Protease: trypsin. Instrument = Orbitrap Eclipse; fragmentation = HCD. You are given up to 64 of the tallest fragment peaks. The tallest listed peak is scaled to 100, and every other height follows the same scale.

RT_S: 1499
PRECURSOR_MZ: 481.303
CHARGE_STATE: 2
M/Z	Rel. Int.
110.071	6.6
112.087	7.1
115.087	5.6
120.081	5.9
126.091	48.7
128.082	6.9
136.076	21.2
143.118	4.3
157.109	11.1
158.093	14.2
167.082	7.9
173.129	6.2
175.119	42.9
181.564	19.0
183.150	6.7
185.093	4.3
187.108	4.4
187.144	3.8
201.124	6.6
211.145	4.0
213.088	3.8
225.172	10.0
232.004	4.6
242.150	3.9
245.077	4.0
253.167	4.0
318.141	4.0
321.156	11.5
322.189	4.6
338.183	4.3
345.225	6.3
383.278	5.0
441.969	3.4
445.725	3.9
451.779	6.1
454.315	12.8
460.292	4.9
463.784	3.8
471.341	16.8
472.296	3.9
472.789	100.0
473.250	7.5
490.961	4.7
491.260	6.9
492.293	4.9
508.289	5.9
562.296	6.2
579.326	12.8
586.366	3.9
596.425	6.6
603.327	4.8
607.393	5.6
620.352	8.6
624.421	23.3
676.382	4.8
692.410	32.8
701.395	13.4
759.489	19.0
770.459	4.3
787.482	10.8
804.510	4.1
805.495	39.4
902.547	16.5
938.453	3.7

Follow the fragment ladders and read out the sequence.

The 2+ precursor at m/z 481.303 corresponds to a neutral mass of 960.591 Da.

y series, reading in from the C-terminus, initial value water plus a proton (19.018):
y1 175.119: +156.101 = R
y2 338.183: +163.064 = Y
y 508.289: +170.106 = tentatively A + V, or G + L/I, order unknown
y 579.326: +71.037 = A
y 692.410: +113.084 = L/I
y 805.495: +113.085 = L/I
Subtracting the last y ion from MH+: 156.10 = R

Beginning at a proton (1.007), read the b ions from the N-terminus:
b 383.278: +382.271 = an unresolved gap
b 454.315: +71.037 = A
b 624.421: +170.106 = tentatively A + V, or G + L/I, order unknown
b 787.482: +163.061 = Y
Gap between the last b ion and the whole peptide (MH+, less water): 156.11 = R

That gives RLLA[170.106 Da]YR; these steps do not settle the rest. L is written for L/I.

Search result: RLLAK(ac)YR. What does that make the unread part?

- K(ac): calculated 170.106, observed 170.106
Calculated mass 960.587 Da; observed 960.591 Da.

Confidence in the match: high
Fragment ions:
  112.087 imm. R-17
  126.091 imm. K(ac)-17
  136.076 imm. Y
  143.118 imm. K(ac)
  157.109 y1-18
  158.093 y1-17
  175.119 y1
  242.150 int. AK(ac)
  253.167 b2-17
  321.156 y2-17
  338.183 y2
  383.278 b3
  454.315 b4
  472.296 precursor-18^2
  472.789 precursor-17^2
  491.260 y3-17
  508.289 y3
  562.296 y4-17
  579.326 y4
  596.425 a5
  607.393 b5-17
  624.421 b5
  692.410 y5
  759.489 a6
  770.459 b6-17
  787.482 b6
  805.495 y6